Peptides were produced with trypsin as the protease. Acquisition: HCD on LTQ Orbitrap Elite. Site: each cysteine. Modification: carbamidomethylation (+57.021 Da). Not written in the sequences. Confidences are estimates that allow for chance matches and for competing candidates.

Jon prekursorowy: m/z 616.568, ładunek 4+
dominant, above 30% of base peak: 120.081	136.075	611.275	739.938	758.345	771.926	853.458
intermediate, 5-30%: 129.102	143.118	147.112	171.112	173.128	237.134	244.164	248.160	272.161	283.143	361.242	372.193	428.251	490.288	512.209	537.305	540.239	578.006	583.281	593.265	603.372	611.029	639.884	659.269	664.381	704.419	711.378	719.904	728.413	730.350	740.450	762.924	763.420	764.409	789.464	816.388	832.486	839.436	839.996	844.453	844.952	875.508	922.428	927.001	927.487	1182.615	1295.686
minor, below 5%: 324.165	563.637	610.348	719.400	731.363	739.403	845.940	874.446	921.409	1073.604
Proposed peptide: VHSTDAFYSQRPLEQTIELTK, 99%
Elemental formula: C109H171N29O36
Theoretical neutral mass: 2462.2442 Da
Matched intensity: 71%
Bonds covered: 15 of 20
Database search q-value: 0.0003
Observed mass: 2462.243 Da
Residues the ladder does not order: V1-H2, T4-D5, R11-E14
What each peak is: y_1 147.112; y_2 248.160; y_3 361.242; y_4 490.288; y_5 603.372; y_6 704.419; y_7 832.486; y_11^2+ 664.381; y_12^2+ 728.413; y_13^2+ 771.926; y_14^2+ 853.458; y_15^2+ 927.001; b_2 237.134; b_3 324.165; b_5 540.239; b_6 611.275; b_7 758.345; b_8 921.409; b_14^2+ 816.388; y_1-18 129.102; y_12-18^2+ 719.400; y_12-17^2+ 719.904; y_13-18^2+ 762.924; y_13-17^2+ 763.420; y_14-18^2+ 844.453; y_14-17^2+ 844.952; b_6-18 593.265; b_16-17^2+ 922.428; a_6 583.281; a_7 730.350; immonium F 120.081; immonium Y 136.075